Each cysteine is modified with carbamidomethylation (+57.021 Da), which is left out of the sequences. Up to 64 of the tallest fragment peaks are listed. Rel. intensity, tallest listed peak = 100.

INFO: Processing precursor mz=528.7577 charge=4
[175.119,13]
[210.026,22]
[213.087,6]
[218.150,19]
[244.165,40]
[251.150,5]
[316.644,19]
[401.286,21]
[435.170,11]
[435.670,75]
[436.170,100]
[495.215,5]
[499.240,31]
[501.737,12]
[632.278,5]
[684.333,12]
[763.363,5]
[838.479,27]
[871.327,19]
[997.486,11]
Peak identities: 175.119 -> y(1) +R, 763.363 -> y(6), 997.486 -> y(8) +PH, 499.240 -> y(8)^2, 684.333 -> y(11)^2 +EQL, 251.150 -> b(2) +HL, 495.215 -> b(4) +DE, 632.278 -> b(5) +H, 316.644 -> b(5)^2, 501.737 -> b(8)^2 +LEQ
Leading candidate: HLDEHLEQLPHEDEKSR (0.50) or HLDEHLEQIPHEDEKSR (0.50)
Neutral mass: 2111.002 Da

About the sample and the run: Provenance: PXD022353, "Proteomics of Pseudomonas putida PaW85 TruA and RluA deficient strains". Species sampled: Pseudomonas putida KT2440. Sample conditions: strain: PaW85 (KT2440 isogenic); material: whole cells; genotype: truA deletion; medium: M9 glucose + casamino acids; time: mid-log phase. The proteins had been digested by trypsin. Acquisition was done on LTQ Orbitrap XL.